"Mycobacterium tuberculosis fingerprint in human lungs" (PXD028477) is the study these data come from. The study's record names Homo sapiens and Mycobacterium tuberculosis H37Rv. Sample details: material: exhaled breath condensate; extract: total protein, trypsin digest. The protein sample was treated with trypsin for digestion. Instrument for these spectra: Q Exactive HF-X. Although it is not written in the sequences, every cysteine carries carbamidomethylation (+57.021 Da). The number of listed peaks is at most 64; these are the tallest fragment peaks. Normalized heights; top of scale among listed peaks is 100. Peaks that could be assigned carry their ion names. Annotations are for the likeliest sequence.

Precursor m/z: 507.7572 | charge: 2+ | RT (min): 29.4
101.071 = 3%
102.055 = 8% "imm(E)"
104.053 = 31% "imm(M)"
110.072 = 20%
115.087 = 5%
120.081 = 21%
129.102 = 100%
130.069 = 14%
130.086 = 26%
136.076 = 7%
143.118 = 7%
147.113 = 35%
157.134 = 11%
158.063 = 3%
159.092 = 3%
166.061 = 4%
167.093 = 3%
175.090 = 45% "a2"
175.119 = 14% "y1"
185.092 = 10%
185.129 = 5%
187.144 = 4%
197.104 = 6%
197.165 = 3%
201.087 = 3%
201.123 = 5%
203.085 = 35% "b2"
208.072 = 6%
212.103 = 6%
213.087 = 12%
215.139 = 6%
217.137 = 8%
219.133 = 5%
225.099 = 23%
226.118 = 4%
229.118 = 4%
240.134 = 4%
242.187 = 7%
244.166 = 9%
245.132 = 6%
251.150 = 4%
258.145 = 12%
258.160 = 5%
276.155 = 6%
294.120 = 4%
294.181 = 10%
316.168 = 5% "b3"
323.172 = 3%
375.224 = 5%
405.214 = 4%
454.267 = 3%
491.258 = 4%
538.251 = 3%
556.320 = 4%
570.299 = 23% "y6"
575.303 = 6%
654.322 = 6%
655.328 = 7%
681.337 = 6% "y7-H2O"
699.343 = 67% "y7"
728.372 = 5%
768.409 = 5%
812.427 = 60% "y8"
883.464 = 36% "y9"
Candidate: MALEN[Ammonia-loss]GGLAR (prob. 55%)
Precursor neutral mass: 1013.500 Da